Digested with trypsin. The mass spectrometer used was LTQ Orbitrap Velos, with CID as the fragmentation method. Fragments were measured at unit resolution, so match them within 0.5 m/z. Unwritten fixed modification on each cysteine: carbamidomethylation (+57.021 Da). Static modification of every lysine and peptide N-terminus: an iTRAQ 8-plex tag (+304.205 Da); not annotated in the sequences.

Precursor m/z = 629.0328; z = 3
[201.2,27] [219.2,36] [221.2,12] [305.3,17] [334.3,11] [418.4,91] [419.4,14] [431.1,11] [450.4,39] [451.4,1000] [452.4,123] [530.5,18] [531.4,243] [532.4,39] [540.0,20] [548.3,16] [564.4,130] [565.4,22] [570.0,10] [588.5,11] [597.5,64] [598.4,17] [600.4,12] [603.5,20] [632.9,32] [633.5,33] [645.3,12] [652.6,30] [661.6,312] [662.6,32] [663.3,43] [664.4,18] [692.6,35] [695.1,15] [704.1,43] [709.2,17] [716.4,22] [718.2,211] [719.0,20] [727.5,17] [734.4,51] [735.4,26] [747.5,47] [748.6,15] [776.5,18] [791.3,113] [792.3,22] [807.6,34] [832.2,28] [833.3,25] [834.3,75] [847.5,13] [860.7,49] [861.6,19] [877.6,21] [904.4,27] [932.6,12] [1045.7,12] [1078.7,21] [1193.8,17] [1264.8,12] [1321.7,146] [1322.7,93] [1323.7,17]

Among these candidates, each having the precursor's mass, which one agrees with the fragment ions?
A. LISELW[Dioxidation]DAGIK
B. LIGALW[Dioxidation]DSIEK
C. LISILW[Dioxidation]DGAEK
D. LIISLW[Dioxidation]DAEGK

A = LISELW[Dioxidation]DAGIK.

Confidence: 90%
Peak labels: 451.4 [y1 +K] | 564.4 [y2 +I] | 692.6 [y4 +AG] | 807.6 [y5 +D] | 734.4 [y10^2] | 418.4 [b1 +L] | 531.4 [b2 +I] | 747.5 [b4 +SE] | 860.7 [b5 +L] | 1078.7 [b6 +W[Dioxidation]] | 597.5 [b7^2 +D] | 1264.8 [b8 +A] | 632.9 [b8^2] | 1321.7 [b9 +G] | 661.6 [b9^2] | 718.2 [b10^2 +I] | 652.6 [b9-H2O^2] | 419.4 [b1 M+1] | 452.4 [y1 M+1] | 532.4 [b2 M+1] | 565.4 [y2 M+1] | 748.6 [b4 M+1] | 861.6 [b5 M+1] | 1322.7 [b9 M+1]